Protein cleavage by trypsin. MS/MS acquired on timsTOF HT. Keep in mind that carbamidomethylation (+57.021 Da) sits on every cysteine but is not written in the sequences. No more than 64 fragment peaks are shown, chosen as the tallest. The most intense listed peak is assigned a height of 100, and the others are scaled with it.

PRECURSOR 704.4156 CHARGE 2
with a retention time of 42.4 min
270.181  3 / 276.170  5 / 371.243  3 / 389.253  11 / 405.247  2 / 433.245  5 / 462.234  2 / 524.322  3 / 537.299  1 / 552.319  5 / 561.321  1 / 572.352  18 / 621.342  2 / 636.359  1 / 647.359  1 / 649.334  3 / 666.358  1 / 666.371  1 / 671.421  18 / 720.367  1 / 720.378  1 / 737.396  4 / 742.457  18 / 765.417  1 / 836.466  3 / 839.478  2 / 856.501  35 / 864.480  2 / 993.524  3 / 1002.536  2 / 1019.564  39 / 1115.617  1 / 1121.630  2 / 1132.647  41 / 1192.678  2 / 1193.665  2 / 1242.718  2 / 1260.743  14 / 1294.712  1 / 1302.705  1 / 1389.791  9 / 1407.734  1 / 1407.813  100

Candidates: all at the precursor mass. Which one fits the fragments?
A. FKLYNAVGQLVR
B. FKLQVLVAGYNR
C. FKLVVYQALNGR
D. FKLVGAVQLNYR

Candidate A: FKLYNAVGQLVR. Per candidate, the matched b and y ions number 13 for A, 5 for B, 5 for C and 5 for D.

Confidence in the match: 99%
Fragment ions: 276.170 b2 | 371.243 b3-H2O | 389.253 b3 | 405.247 internal KLY | 462.234 internal LYNA | 524.322 a4 | 552.319 b4 | 572.352 y5 | 649.334 b5-NH3 | 666.358 b5 | 671.421 y6 | 720.367 b6-NH3 | 737.396 b6 | 742.457 y7 | 836.466 b7 | 839.478 y8-NH3 | 856.501 y8 | 1002.536 y9-NH3 | 1019.564 y9 | 1115.617 y10-NH3 | 1132.647 y10 | 1260.743 y11 | 1407.813 prec